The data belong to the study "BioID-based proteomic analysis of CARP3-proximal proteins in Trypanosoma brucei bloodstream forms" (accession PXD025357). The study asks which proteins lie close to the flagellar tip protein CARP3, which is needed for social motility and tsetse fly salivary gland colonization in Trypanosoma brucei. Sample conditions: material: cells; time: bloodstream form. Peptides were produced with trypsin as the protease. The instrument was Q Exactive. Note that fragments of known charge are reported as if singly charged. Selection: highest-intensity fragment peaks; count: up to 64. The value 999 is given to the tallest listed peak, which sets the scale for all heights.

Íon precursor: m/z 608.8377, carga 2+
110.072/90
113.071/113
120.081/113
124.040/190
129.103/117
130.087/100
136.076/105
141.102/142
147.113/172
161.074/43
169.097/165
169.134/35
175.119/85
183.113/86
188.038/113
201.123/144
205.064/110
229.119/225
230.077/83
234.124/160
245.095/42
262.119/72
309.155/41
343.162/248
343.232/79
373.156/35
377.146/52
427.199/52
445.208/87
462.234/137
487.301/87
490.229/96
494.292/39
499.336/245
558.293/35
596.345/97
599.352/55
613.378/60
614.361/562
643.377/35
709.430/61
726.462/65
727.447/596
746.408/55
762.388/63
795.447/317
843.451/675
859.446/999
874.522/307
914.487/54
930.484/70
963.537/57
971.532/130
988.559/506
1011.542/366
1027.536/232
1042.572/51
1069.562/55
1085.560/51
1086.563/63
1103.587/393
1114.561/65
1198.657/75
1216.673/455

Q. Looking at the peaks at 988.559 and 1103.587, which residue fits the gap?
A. Peak-to-peak difference 115.028; matches aspartate (D), residue mass 115.027.

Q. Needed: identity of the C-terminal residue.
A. K (lysine).

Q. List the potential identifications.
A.
  LDNFIN[Deamidated]RPVK [probable]

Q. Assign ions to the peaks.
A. 727.447 y6, 614.361 y5, 988.559 y8, 1216.673 p, 1103.587 y9, 874.522 y7, 343.162 b3, 499.336 y4, 229.119 b2, 147.113 y1, 201.123 a2, 462.234 a4, 971.532 y8-NH3, 129.103 y1-H2O, 120.081 F immonium, 130.087 y1-NH3, 490.229 b4, 343.232 y3, 1086.563 y9-NH3, 377.146 internal DNF

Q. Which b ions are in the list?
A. b2, b3 and b4.